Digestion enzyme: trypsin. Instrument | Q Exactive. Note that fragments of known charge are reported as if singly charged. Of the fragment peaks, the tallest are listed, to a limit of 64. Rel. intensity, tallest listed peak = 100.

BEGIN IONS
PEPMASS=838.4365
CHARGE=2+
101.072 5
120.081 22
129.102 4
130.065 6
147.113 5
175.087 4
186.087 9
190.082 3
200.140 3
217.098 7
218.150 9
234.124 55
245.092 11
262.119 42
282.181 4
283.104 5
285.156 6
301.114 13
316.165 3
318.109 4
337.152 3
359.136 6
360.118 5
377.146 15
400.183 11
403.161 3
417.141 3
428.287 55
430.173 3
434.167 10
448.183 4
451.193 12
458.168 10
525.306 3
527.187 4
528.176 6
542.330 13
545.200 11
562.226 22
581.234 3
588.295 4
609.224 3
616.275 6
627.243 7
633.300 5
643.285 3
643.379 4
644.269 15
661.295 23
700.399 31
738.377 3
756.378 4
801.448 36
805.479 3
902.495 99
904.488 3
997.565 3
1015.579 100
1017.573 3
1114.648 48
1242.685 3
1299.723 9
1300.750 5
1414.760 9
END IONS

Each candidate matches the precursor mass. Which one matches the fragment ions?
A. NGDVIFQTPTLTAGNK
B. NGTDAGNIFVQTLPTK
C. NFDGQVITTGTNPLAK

Option C.

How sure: 0.99
Fragment annotation:
- imm(Q), 101.072
- imm(F), 120.081
- y1-18, 129.102
- y1, 147.113
- internal GQ, 186.087
- y2-18, 200.140
- y2, 218.150
- a2, 234.124
- b2-17, 245.092
- b2, 262.119
- internal PLA, 282.181
- internal GQV, 285.156
- internal DGQ, 301.114
- b3-18, 359.136
- b3-17, 360.118
- b3, 377.146
- internal DGQV, 400.183
- b4-17, 417.141
- y4, 428.287
- b4, 434.167
- internal FDGQ, 448.183
- y5-17, 525.306
- y5, 542.330
- b5-17, 545.200
- b5, 562.226
- a6, 633.300
- b6-18, 643.285
- y6, 643.379
- b6-17, 644.269
- b6, 661.295
- y7, 700.399
- y8, 801.448
- y9, 902.495
- y10-18, 997.565
- y10, 1015.579
- y11, 1114.648
- y13, 1299.723
- y14, 1414.760